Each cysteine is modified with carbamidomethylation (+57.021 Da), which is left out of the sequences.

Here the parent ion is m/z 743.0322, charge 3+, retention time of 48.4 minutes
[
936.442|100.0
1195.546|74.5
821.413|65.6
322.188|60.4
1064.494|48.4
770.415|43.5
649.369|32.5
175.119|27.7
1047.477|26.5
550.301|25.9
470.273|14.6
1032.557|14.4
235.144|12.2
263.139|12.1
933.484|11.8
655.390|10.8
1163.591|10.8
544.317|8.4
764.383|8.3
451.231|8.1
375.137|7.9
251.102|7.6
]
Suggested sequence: ARLEGKDYVMQDGDVVEFR
P(correct): 99%
Other possibilities: none close
Elemental formula: C96H151N27O32S
Monoisotopic mass: 2226.0739 Da
Bond coverage: 13 of 18
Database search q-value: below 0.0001
Observed mass: 2226.075 Da
Interpreted peaks:
[
936.442|100.0 y8
1195.546|74.5 y10
821.413|65.6 y7
322.188|60.4 y2
1064.494|48.4 y9
770.415|43.5 b7
649.369|32.5 y5
175.119|27.7 y1
1047.477|26.5 y9-NH3
550.301|25.9 y4
470.273|14.6 b4
1032.557|14.4 b9
235.144|12.2 int YV-CO
263.139|12.1 int YV
933.484|11.8 b8
655.390|10.8 b6
1163.591|10.8 b10
544.317|8.4 unknown
764.383|8.3 unknown
451.231|8.1 y3
375.137|7.9 int MQD
251.102|7.6 unknown
]

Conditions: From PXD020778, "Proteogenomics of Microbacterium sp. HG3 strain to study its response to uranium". Species of origin: Microbacterium sp. Sample details: strain: HG3. Proteins were digested with trypsin. MS instrument: Q Exactive HF.